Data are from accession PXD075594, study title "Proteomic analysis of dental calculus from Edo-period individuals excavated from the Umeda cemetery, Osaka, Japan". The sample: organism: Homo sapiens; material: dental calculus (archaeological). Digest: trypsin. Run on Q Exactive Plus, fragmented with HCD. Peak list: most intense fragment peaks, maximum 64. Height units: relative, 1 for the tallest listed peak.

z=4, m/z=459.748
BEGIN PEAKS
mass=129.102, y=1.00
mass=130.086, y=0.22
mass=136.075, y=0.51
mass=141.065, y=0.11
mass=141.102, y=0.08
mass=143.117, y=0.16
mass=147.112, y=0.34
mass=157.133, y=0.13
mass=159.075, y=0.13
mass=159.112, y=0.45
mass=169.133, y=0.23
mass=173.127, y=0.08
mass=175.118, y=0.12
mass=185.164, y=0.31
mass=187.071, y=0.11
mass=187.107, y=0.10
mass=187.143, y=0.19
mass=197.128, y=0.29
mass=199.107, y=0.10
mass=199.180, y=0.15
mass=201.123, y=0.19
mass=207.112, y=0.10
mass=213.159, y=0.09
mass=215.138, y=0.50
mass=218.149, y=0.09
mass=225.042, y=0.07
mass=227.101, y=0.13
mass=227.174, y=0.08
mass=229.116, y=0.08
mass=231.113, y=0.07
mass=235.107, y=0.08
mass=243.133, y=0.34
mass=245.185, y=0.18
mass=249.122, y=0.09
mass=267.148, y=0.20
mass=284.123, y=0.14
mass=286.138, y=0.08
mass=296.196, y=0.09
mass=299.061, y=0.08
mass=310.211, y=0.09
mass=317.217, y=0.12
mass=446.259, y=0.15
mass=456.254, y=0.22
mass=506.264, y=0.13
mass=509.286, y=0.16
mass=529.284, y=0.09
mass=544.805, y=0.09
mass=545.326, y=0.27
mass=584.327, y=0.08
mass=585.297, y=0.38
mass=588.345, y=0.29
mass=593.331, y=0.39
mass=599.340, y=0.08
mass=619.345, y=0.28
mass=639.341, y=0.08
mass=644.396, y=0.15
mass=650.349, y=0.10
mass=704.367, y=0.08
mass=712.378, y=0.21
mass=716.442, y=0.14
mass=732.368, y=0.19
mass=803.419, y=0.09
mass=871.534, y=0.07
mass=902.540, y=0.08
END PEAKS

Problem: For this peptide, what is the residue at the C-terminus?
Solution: Lysine (K)

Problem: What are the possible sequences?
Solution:
1. LEFFNPAN(+0.98)SVKDRIGK (confidence 98%)

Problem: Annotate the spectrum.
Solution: 129.102 = y1-H2O; 130.086 = y1-NH3; 147.112 = y1; 159.112 = y3^2; 187.107 = y2-NH3; 215.138 = a2; 243.133 = b2; 284.123 = PAN(+0.98) internal; 317.217 = y3; 509.286 = y9^2; 544.805 = y10^2; 584.327 = y11-H2O^2; 588.345 = y5; 593.331 = y11^2; 650.349 = y12^2; 716.442 = y6; 902.540 = y8

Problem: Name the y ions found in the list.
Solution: y1, y3, y5, y6, y8, y9, y10, y11 and y12.

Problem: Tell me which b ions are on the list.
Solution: b2.

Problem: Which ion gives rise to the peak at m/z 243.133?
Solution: The annotation at m/z 243.133 is b2, which stands for the first 2 residues (LE), charge 1+.